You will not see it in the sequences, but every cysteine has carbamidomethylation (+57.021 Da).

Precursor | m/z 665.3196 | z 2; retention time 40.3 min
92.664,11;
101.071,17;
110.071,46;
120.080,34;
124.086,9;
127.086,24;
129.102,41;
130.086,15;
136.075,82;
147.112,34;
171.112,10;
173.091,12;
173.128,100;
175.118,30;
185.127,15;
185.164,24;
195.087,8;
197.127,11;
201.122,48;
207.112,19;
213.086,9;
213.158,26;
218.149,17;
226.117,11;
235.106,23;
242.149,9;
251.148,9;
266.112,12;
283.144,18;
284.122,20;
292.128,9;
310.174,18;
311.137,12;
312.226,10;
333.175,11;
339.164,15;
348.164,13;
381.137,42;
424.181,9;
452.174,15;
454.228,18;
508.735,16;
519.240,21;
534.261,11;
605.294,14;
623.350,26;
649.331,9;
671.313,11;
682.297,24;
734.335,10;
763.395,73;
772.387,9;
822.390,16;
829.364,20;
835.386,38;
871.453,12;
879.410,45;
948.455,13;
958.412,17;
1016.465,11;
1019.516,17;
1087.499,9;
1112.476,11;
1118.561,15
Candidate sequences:
1. SLK(carb)EFYGEDAK | leaning, 80%
2. (carb)-SLKEFYGEDAK | doubtful, 10%
The doubt is over which residue is modified.
Protein's organism: Homo sapiens; Measured neutral mass: 1328.625 Da
Peak labels (top candidate): 147.112 = y1+ +K; 218.149 = y2+ +A; 333.175 = y3+ +D; 519.240 = y5+ +GE; 682.297 = y6+ +Y; 829.364 = y7+ +F; 958.412 = y8+ +E; 201.122 = b2+ +SL; 1112.476 = b9+; 129.102 = y1-H2O+; 130.086 = y1-NH3+; 173.128 = a2+; 120.080 = Imm-F; 136.075 = Imm-Y

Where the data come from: The sample was sourced from Homo sapiens. Sample details: material: saliva. The proteins underwent trypsin digestion. MS2 spectra: HCD, acquired on Q Exactive.